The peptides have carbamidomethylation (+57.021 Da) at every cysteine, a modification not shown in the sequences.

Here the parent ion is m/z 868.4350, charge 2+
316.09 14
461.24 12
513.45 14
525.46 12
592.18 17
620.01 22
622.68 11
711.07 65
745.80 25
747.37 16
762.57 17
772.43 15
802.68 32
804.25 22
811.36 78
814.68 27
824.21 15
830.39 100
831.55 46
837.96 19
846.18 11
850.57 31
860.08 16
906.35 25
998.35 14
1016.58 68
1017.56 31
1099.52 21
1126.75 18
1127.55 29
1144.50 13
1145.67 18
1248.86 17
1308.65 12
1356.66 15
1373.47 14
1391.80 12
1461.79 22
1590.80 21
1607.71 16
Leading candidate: DAELYQWPIKESEK
Assignment confidence: very strong, 99%
Runners-up: none in contention
Elemental formula: C79H118N18O26
Monoisotopic mass: 1734.8465 Da
Explained intensity: 54%
Source protein: Mitochondrial RNA binding protein (Tb08.26A17.830, D6XL11)
Protein positions: 286-299
Measured neutral mass: 1734.855 Da
Residues the ladder does not order: A2-E3, L4-Y5, P8-E11, S12-K14
Labelled peaks: b3 (316.09) | b5 (592.18) | y11(2+) (711.07) | y13(2+) (811.36) | y7 (830.39) | y7 isotope (831.55) | b7 (906.35) | y8 (1016.58) | y8 isotope (1017.56) | b9-NH3 (1099.52) | y9-NH3 (1127.55) | y9 (1144.50) | b11-NH3 (1356.66) | b11 (1373.47)

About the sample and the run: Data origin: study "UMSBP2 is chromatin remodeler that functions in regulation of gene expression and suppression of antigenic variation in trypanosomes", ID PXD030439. Origin (species): Trypanosoma brucei. The study examines whether the Trypanosoma brucei zinc-finger protein UMSBP2 acts as a chromatin remodeler. Proteins binding UMSBP2 were captured from cell lysate on an affinity column carrying UMSBP2, eluted with high salt, separated by SDS-PAGE, and gel bands were identified by LC-MS/MS. Experimental condition: material: cell lysate; treatment: affinity pull-down with TbUMSBP2 bait; extract: high-salt eluate, SDS-PAGE gel band, tryptic digest. The proteins were cleaved with trypsin. Fragmentation: CID; instrument: LTQ Orbitrap. Expect fragment mass errors of up to 0.5 m/z.